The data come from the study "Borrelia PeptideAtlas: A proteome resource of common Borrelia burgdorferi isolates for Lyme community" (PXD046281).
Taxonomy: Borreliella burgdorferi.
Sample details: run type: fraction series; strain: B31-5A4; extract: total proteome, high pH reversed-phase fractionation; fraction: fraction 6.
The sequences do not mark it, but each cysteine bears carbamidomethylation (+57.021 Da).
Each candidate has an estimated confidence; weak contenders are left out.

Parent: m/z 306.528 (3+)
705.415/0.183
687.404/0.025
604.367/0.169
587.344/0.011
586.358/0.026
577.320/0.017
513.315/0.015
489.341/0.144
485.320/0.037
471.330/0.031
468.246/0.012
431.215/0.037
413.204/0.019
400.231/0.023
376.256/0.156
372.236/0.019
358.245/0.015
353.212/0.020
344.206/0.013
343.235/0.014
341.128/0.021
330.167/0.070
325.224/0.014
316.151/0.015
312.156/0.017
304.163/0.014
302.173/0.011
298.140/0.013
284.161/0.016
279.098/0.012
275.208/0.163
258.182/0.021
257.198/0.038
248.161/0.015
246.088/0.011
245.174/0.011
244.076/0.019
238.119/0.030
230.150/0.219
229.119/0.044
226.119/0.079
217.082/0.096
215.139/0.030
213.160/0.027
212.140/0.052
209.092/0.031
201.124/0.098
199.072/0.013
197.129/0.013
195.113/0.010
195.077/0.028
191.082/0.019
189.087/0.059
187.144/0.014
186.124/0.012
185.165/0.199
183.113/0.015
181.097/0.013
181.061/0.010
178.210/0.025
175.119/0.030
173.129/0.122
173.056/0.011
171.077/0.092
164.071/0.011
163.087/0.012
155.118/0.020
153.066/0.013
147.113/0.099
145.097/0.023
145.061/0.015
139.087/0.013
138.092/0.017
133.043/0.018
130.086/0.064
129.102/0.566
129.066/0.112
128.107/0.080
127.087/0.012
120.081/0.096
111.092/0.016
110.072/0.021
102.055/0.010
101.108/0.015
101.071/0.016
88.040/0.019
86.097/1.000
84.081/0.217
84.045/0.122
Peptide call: LSIN(+0.98)LKTK
Match confidence: 0.99
Formula: C41H76N10O13; Monoisotopic mass: 916.5593 Da; Backbone bonds with an ion: 6 of 7; Observed mass: 916.562 Da
Annotation: imm(K-17) 84.081 | imm(L/I) 86.097 | imm(K) 101.108 | y1-18 129.102 | y1-17 130.086 | y1 147.113 | a2 173.129 | b2-18 183.113 | b2 201.124 | IN(+0.98) internal 229.119 | y2-18 230.150 | y4^2+ 245.174 | y2 248.161 | SIN(+0.98)-18 internal 298.140 | SIN(+0.98) internal 316.151 | LKT-18 internal 325.224 | LKT internal 343.235 | y3-18 358.245 | y3 376.256 | y4-18 471.330 | y4 489.341 | y5-18 586.358 | y5-17 587.344 | y5 604.367